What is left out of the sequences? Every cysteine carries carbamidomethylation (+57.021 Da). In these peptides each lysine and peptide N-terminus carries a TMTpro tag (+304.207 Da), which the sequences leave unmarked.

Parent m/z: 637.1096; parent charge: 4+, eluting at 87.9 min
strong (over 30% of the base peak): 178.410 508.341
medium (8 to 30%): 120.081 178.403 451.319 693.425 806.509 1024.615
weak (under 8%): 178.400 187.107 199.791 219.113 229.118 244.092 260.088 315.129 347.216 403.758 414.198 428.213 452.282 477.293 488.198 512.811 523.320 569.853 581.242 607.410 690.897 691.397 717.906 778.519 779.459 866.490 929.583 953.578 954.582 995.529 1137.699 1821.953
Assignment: FALGIFAINEAVESGDVGK
Match confidence: 0.99
Modifications: only the fixed ones
Calculated mass: 2544.4085 Da
Precursor error: +0.3 ppm
Intensity explained: 50%
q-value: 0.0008
From protein: Ras GTPase-activating-like protein IQGAP1 (IQGAP1, P46940)
Residues: 623-641
Species: Homo sapiens
Residues the ladder does not order: L3-G4, N9-V12, G15-D16
Peak labels: 120.081 F immonium | 219.113 int FA | 229.118 int VE | 244.092 int NE | 260.088 int SGD | 315.129 int NEA | 414.198 int NEAV | 428.213 int AINE | 451.319 y1 | 452.282 b1 | 508.341 y2 | 523.320 b2 | 607.410 y3 | 693.425 b4 | 778.519 a5 | 779.459 y5 | 806.509 b5 | 866.490 y6 | 953.578 b6 | 954.582 b6 M+1 | 995.529 y7 | 1024.615 b7 | 1137.699 b8

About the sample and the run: Source organism: Homo sapiens. Sample conditions: strain: HCT116; material: cell lysate; extract: soluble fraction after 48-58 °C heat gradient; multiplexed treatments: water control, O-acetyl-ADP-ribose, ADP-ribose, nicotinamide, NAD, AMP (1 mM each). Proteins were proteolysed with trypsin. Recorded with HCD fragmentation (instrument: Orbitrap Fusion Lumos).